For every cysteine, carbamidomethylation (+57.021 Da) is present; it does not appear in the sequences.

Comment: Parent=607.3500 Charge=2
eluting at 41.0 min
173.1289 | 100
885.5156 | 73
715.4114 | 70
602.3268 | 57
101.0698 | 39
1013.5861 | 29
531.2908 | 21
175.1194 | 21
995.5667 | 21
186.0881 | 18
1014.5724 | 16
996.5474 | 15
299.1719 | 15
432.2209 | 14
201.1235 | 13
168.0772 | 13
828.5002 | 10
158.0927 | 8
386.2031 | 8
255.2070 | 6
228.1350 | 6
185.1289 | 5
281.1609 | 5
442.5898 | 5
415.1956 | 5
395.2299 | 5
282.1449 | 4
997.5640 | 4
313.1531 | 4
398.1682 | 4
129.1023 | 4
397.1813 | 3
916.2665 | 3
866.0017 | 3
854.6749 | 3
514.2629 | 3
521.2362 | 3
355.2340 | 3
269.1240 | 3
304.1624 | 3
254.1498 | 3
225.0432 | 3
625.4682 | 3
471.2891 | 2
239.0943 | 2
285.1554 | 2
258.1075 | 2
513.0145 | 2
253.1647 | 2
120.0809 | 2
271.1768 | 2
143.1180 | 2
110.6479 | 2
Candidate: TVQGIIAVQER - confident
Modifications: none
Calculated monoisotopic mass: 1212.6826 Da
Error: +2.3 ppm
Intensity explained: 83%
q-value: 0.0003
Protein: MotA/TolQ/ExbB proton channel domain-containing protein (HMPREF9195_01540, A0AA87NQA0)
Residues whose order the peaks leave open: T1-V2
Explained peaks:
m/z 175.1194: y1
m/z 304.1624: y2
m/z 432.2209: y3
m/z 531.2908: y4
m/z 602.3268: y5
m/z 715.4114: y6
m/z 828.5002: y7
m/z 885.5156: y8
m/z 1013.5861: y9
m/z 201.1235: b2
m/z 386.2031: b4
m/z 158.0927: y1-NH3
m/z 415.1956: y3-NH3
m/z 514.2629: y4-NH3
m/z 995.5667: y9-H2O
m/z 996.5474: y9-NH3
m/z 173.1289: a2
m/z 185.1289: internal IA
m/z 186.0881: internal QG
m/z 228.1350: internal VQ
m/z 258.1075: internal QE
m/z 285.1554: internal VQG
m/z 299.1719: internal QGI
m/z 355.2340: internal GIIA
m/z 101.0698: immonium Q

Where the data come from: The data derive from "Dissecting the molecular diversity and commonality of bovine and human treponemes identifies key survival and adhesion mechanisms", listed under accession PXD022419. Conditions of this sample: material: cell pellet. Digestion protease: trypsin. Run on Q Exactive.